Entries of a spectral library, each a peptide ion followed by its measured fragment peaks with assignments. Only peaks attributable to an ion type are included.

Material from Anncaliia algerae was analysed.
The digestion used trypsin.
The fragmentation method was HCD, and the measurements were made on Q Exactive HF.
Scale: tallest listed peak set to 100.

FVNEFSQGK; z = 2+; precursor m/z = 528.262
120.0809 : 100 (imm. F)
219.1490 : 87 (a2)
809.3762 : 35 (y7)
129.1024 : 23 (y1-H2O)
419.2292 : 20 (y4)
566.2930 : 18 (y5)
247.1441 : 14 (b2)
204.1336 : 12 (y2)
147.1127 : 9 (y1)
244.0922 : 8 (int. NE)
130.0861 : 7 (y1-NH3)
695.3375 : 7 (y6)
332.1904 : 7 (y3)
315.1686 : 6 (y3-NH3)
216.0979 : 5 (int. SQ)
101.0712 : 4 (imm. Q)
102.0547 : 4 (imm. E)
Chance of being right: 0.99

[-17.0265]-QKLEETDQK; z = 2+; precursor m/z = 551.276
129.1024 : 100 (y1-H2O)
240.1349 : 54 (b2)
258.1448 : 43 (y2-NH3)
275.1702 : 28 (y2)
257.1605 : 26 (y2-H2O)
101.0715 : 23 (imm. Q)
335.2079 : 20 (b3-H2O)
222.1243 : 19 (b2-H2O)
749.3287 : 19 (y6)
102.0555 : 19 (imm. E)
353.2182 : 18 (b3)
147.1126 : 18 (y1)
491.2489 : 14 (y4)
862.4098 : 13 (y7)
130.0865 : 13 (y1-NH3)
620.2883 : 11 (y5)
231.0985 : 9 (int. ET)
731.3177 : 8 (y6-H2O)
827.3836 : 8 (b7)
482.2613 : 7 (b4)
390.1986 : 7 (y3)
Chance of being right: 0.99